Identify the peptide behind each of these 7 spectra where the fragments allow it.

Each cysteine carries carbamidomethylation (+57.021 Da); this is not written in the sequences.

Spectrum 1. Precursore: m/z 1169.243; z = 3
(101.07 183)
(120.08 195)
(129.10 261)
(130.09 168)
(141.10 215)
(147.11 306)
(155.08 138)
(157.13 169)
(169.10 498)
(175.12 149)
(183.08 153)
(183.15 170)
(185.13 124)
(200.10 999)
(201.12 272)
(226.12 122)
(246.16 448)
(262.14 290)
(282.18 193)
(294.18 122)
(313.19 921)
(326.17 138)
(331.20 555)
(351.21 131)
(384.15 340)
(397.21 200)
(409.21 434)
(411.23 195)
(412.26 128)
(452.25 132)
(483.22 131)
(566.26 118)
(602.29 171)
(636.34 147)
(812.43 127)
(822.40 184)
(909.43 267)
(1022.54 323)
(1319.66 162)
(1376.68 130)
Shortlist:
#1 AQLVGAGS[+79.9663]LPNGDVTLSTGPLTGPAELSGENIFDK	0.45
#2 AQLVGAGSLPNGDVTLS[+79.9663]TGPLTGPAELSGENIFDK	0.15
#3 AQLVGAGSLPNGDVTLSTGPLT[+79.9663]GPAELSGENIFDK	0.10
#4 AQLVGAGSLPNGDVT[+79.9663]LSTGPLTGPAELSGENIFDK	0.10
Same sequence; the site is what is uncertain.
Fragment ions for the leading candidate:
(101.07 183) = immonium Q
(120.08 195) = immonium F
(129.10 261) = y1-H2O
(130.09 168) = y1-NH3
(141.10 215) = internal-PA-CO
(147.11 306) = y1
(155.08 138) = internal-GP
(157.13 169) = n/a
(169.10 498) = internal-PA
(175.12 149) = n/a
(183.08 153) = b2-NH3
(183.15 170) = n/a
(185.13 124) = n/a
(200.10 999) = b2
(201.12 272) = internal-VT
(226.12 122) = internal-GPA
(246.16 448) = n/a
(262.14 290) = y2
(282.18 193) = n/a
(294.18 122) = n/a
(313.19 921) = b3
(326.17 138) = n/a
(331.20 555) = n/a
(351.21 131) = n/a
(384.15 340) = internal-PNGD
(397.21 200) = n/a
(409.21 434) = y3
(411.23 195) = internal-PAEL
(412.26 128) = b4
(452.25 132) = b5-NH3
(483.22 131) = internal-PNGDV
(566.26 118) = n/a
(602.29 171) = n/a
(636.34 147) = y5
(812.43 127) = n/a
(822.40 184) = y7
(909.43 267) = y8
(1022.54 323) = n/a
(1319.66 162) = y12
(1376.68 130) = y13

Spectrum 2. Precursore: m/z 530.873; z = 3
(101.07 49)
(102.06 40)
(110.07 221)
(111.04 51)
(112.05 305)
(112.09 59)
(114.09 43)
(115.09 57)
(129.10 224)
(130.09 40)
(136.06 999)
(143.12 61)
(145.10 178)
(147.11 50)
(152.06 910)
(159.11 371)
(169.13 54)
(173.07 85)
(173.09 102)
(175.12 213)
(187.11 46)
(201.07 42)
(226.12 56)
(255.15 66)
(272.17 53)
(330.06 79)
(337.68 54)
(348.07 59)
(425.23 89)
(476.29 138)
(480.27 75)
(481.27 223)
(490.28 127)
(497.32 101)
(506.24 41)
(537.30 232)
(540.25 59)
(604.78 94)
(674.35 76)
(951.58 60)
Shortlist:
#1 SVS[+79.9663]QMS[+79.9663]HHGPAHR	0.90
#2 S[+79.9663]VSQMS[+79.9663]HHGPAHR	0.10
Same sequence; the site is what is uncertain.
Fragment ions for the leading candidate:
(101.07 49) = immonium Q
(102.06 40) = n/a
(110.07 221) = immonium H
(111.04 51) = n/a
(112.05 305) = n/a
(112.09 59) = immonium R-NH3
(114.09 43) = n/a
(115.09 57) = n/a
(129.10 224) = n/a
(130.09 40) = n/a
(136.06 999) = n/a
(143.12 61) = n/a
(145.10 178) = n/a
(147.11 50) = n/a
(152.06 910) = n/a
(159.11 371) = a2
(169.13 54) = n/a
(173.07 85) = n/a
(173.09 102) = n/a
(175.12 213) = y1
(187.11 46) = b2
(201.07 42) = n/a
(226.12 56) = internal-GPA
(255.15 66) = n/a
(272.17 53) = n/a
(330.06 79) = n/a
(337.68 54) = y6(2+)
(348.07 59) = n/a
(425.23 89) = n/a
(476.29 138) = n/a
(480.27 75) = y4
(481.27 223) = n/a
(490.28 127) = n/a
(497.32 101) = n/a
(506.24 41) = y9-H3PO4(2+)
(537.30 232) = n/a
(540.25 59) = n/a
(604.78 94) = n/a
(674.35 76) = y6
(951.58 60) = n/a

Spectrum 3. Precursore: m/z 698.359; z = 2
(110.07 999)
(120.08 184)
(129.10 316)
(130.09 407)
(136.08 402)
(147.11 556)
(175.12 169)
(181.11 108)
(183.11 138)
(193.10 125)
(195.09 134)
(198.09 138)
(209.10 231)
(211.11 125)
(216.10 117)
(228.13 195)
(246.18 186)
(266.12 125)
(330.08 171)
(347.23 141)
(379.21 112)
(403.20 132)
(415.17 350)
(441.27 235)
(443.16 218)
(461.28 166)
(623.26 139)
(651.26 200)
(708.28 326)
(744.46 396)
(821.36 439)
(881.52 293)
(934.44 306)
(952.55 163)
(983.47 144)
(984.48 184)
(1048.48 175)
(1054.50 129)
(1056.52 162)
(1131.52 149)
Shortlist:
#1 KVNAPFMM[+15.9949]AVSGK	0.45
#2 KVNAPFM[+15.9949]MAVSGK	0.45
Same sequence; the site is what is uncertain.
Fragment ions for the leading candidate:
(110.07 999) = n/a
(120.08 184) = immonium F
(129.10 316) = y1-H2O
(130.09 407) = y1-NH3
(136.08 402) = n/a
(147.11 556) = y1
(175.12 169) = n/a
(181.11 108) = n/a
(183.11 138) = n/a
(193.10 125) = n/a
(195.09 134) = n/a
(198.09 138) = n/a
(209.10 231) = n/a
(211.11 125) = n/a
(216.10 117) = n/a
(228.13 195) = n/a
(246.18 186) = n/a
(266.12 125) = n/a
(330.08 171) = n/a
(347.23 141) = n/a
(379.21 112) = n/a
(403.20 132) = n/a
(415.17 350) = n/a
(441.27 235) = n/a
(443.16 218) = n/a
(461.28 166) = y5
(623.26 139) = n/a
(651.26 200) = n/a
(708.28 326) = n/a
(744.46 396) = n/a
(821.36 439) = n/a
(881.52 293) = n/a
(934.44 306) = n/a
(952.55 163) = n/a
(983.47 144) = y9
(984.48 184) = n/a
(1048.48 175) = n/a
(1054.50 129) = y10
(1056.52 162) = n/a
(1131.52 149) = n/a

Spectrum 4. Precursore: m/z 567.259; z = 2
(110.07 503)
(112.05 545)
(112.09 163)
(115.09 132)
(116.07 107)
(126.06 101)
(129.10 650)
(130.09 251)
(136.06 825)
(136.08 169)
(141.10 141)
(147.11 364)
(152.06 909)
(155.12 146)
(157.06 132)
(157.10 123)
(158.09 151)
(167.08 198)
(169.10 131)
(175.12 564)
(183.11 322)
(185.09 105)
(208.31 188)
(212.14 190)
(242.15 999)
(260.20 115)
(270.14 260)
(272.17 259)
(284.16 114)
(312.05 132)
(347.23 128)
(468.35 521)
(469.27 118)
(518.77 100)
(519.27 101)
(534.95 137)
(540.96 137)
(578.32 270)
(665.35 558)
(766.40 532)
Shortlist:
#1 SS[+79.9663]LTSGSSSIK	0.55
#2 S[+79.9663]SLTSGSSSIK	0.40
Same sequence; the site is what is uncertain.
Fragment ions for the leading candidate:
(110.07 503) = n/a
(112.05 545) = n/a
(112.09 163) = n/a
(115.09 132) = n/a
(116.07 107) = n/a
(126.06 101) = n/a
(129.10 650) = y1-H2O
(130.09 251) = y1-NH3
(136.06 825) = n/a
(136.08 169) = n/a
(141.10 141) = n/a
(147.11 364) = y1
(152.06 909) = n/a
(155.12 146) = n/a
(157.06 132) = b2-H3PO4
(157.10 123) = n/a
(158.09 151) = n/a
(167.08 198) = n/a
(169.10 131) = n/a
(175.12 564) = n/a
(183.11 322) = n/a
(185.09 105) = n/a
(208.31 188) = n/a
(212.14 190) = n/a
(242.15 999) = n/a
(260.20 115) = y2
(270.14 260) = b3-H3PO4
(272.17 259) = n/a
(284.16 114) = n/a
(312.05 132) = n/a
(347.23 128) = y3
(468.35 521) = n/a
(469.27 118) = n/a
(518.77 100) = n/a
(519.27 101) = n/a
(534.95 137) = n/a
(540.96 137) = n/a
(578.32 270) = y6
(665.35 558) = y7
(766.40 532) = y8

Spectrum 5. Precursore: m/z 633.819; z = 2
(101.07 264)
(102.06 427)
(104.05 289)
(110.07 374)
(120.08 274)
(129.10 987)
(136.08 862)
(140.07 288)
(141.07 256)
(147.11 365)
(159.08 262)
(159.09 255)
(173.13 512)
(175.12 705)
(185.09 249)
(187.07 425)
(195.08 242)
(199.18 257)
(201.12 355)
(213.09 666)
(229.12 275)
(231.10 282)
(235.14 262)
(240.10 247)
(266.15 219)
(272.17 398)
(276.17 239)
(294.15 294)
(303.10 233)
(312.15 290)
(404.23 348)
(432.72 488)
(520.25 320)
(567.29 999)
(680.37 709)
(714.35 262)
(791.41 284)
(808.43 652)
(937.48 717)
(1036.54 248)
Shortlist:
#1 ETVEQLYQTR	0.99
Fragment ions:
(101.07 264) = immonium Q
(102.06 427) = a1
(104.05 289) = n/a
(110.07 374) = n/a
(120.08 274) = n/a
(129.10 987) = n/a
(136.08 862) = immonium Y
(140.07 288) = n/a
(141.07 256) = n/a
(147.11 365) = n/a
(159.08 262) = n/a
(159.09 255) = n/a
(173.13 512) = internal-TV-CO
(175.12 705) = y1
(185.09 249) = n/a
(187.07 425) = n/a
(195.08 242) = n/a
(199.18 257) = n/a
(201.12 355) = internal-TV
(213.09 666) = b2-H2O
(229.12 275) = internal-VE
(231.10 282) = b2
(235.14 262) = n/a
(240.10 247) = n/a
(266.15 219) = n/a
(272.17 398) = n/a
(276.17 239) = y2
(294.15 294) = n/a
(303.10 233) = n/a
(312.15 290) = b3-H2O
(404.23 348) = y3
(432.72 488) = n/a
(520.25 320) = n/a
(567.29 999) = y4
(680.37 709) = y5
(714.35 262) = n/a
(791.41 284) = y6-NH3
(808.43 652) = y6
(937.48 717) = y7
(1036.54 248) = y8

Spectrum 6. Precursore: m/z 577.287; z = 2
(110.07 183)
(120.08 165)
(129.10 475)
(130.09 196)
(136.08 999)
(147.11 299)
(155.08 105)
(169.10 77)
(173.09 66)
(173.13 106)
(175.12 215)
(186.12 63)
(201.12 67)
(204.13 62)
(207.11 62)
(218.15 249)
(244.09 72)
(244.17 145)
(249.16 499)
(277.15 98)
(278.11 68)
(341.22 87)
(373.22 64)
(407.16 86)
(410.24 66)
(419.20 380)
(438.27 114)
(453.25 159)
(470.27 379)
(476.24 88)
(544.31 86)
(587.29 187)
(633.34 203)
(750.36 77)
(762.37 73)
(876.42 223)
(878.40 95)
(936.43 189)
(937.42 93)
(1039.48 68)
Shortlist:
#1 RFDPAYADAK	0.99
Fragment ions:
(110.07 183) = n/a
(120.08 165) = immonium F
(129.10 475) = y1-H2O
(130.09 196) = y1-NH3
(136.08 999) = immonium Y
(147.11 299) = y1
(155.08 105) = n/a
(169.10 77) = internal-PA
(173.09 66) = n/a
(173.13 106) = n/a
(175.12 215) = n/a
(186.12 63) = n/a
(201.12 67) = y2-NH3
(204.13 62) = n/a
(207.11 62) = n/a
(218.15 249) = y2
(244.09 72) = n/a
(244.17 145) = n/a
(249.16 499) = n/a
(277.15 98) = n/a
(278.11 68) = n/a
(341.22 87) = n/a
(373.22 64) = n/a
(407.16 86) = n/a
(410.24 66) = n/a
(419.20 380) = b3
(438.27 114) = n/a
(453.25 159) = n/a
(470.27 379) = n/a
(476.24 88) = n/a
(544.31 86) = n/a
(587.29 187) = b5
(633.34 203) = n/a
(750.36 77) = b6
(762.37 73) = n/a
(876.42 223) = n/a
(878.40 95) = n/a
(936.43 189) = b8
(937.42 93) = n/a
(1039.48 68) = n/a

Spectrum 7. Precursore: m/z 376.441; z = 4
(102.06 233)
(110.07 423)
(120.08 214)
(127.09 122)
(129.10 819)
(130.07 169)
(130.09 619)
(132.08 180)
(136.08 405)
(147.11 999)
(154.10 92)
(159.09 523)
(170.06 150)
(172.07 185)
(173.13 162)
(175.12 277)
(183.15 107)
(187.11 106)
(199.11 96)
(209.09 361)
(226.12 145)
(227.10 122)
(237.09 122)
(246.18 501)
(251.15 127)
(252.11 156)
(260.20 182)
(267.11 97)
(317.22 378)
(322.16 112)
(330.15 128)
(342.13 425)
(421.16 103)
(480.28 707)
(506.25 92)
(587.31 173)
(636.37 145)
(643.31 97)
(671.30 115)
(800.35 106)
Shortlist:
#1 VWNHLHEPEDVK	0.90
Fragment ions:
(102.06 233) = immonium E
(110.07 423) = immonium H
(120.08 214) = n/a
(127.09 122) = n/a
(129.10 819) = y1-H2O
(130.07 169) = n/a
(130.09 619) = y1-NH3
(132.08 180) = n/a
(136.08 405) = n/a
(147.11 999) = y1
(154.10 92) = n/a
(159.09 523) = immonium W
(170.06 150) = n/a
(172.07 185) = n/a
(173.13 162) = n/a
(175.12 277) = n/a
(183.15 107) = n/a
(187.11 106) = n/a
(199.11 96) = n/a
(209.09 361) = n/a
(226.12 145) = n/a
(227.10 122) = n/a
(237.09 122) = n/a
(246.18 501) = y2
(251.15 127) = n/a
(252.11 156) = n/a
(260.20 182) = n/a
(267.11 97) = n/a
(317.22 378) = n/a
(322.16 112) = n/a
(330.15 128) = n/a
(342.13 425) = internal-PED
(421.16 103) = n/a
(480.28 707) = n/a
(506.25 92) = n/a
(587.31 173) = y5
(636.37 145) = n/a
(643.31 97) = n/a
(671.30 115) = n/a
(800.35 106) = n/a

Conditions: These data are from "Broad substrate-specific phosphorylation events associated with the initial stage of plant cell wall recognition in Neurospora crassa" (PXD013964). organism=Neurospora crassa. Proteolytic enzyme: trypsin. The mass spectrometer used for acquisition was Q Exactive.